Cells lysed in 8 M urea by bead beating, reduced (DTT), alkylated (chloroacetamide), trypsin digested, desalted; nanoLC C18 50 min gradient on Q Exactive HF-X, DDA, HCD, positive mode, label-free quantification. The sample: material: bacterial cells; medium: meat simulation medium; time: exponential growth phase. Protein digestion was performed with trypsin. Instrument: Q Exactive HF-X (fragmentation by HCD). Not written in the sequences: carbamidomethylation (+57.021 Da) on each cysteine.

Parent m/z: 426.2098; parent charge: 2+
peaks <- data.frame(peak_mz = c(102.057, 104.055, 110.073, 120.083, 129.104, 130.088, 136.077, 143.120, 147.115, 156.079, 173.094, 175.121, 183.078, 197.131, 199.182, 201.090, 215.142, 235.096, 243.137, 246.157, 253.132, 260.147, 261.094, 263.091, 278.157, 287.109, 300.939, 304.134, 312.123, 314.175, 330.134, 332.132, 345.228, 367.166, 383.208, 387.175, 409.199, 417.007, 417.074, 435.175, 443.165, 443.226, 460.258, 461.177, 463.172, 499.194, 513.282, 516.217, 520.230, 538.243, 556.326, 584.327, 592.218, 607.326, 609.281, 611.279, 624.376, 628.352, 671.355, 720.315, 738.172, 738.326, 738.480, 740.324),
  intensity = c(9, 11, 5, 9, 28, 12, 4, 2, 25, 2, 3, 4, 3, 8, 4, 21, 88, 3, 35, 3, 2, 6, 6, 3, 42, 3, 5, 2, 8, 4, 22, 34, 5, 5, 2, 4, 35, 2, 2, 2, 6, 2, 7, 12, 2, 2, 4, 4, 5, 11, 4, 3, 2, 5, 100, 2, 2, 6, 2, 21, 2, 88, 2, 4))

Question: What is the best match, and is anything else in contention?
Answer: IEAEMMK
ID confidence: 0.99

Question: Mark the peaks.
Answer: 147.115 y1 | 278.157 y2 | 409.199 y3 | 538.243 y4 | 609.281 y5 | 738.326 y6 | 243.137 b2 | 314.175 b3 | 129.104 y1-H2O | 130.088 y1-NH3 | 260.147 y2-H2O | 520.230 y4-H2O | 720.315 y6-H2O | 215.142 a2 | 173.094 int(EA-CO) | 183.078 int(EA-H2O) | 201.090 int(EA) | 235.096 int(MM-CO) | 261.094 int(EM) | 263.091 int(MM) | 312.123 int(EAE-H2O) | 330.134 int(EAE) | 332.132 int(AEM) | 461.177 int(EAEM) | 463.172 int(AEMM) | 102.057 imm E | 104.055 imm M

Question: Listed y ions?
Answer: y1, y2, y3, y4, y5 and y6.